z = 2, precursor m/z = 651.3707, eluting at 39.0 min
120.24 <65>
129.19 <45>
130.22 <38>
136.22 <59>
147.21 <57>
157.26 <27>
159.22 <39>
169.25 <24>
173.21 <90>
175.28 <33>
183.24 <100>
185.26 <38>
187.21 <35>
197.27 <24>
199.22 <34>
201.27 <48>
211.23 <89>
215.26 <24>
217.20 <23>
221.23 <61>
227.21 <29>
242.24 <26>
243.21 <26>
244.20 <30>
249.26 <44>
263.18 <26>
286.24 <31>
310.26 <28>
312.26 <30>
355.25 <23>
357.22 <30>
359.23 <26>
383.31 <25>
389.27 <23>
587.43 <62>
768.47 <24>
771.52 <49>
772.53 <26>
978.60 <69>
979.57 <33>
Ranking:
1) IPLPLTVEEYK, probability 0.99
Mods: none | Mass error: -0.8 ppm | Share of listed intensity explained: 31% | Bonds covered: 5 of 10 | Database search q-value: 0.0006 | Observed mass: 1300.727 Da | Stretches of unproven order: I1-P2, P4-L5, T6-E9
Fragment ions: 147.21 (y1); 310.26 (y2); 768.47 (y6); 978.60 (y8); 211.23 (b2); 129.19 (y1-H2O); 183.24 (a2); 136.22 (Imm-Y); 979.57 (y8 isotope)

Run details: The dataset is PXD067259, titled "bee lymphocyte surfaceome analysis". Sample source (organism): Apis mellifera. The sample: material: hemocytes; extract: cell-surface tryptic shaving peptides. The peptides result from digestion with trypsin. Setup: Orbitrap Exploris 240, HCD. The fragment scans are low resolution (about ±0.5 m/z).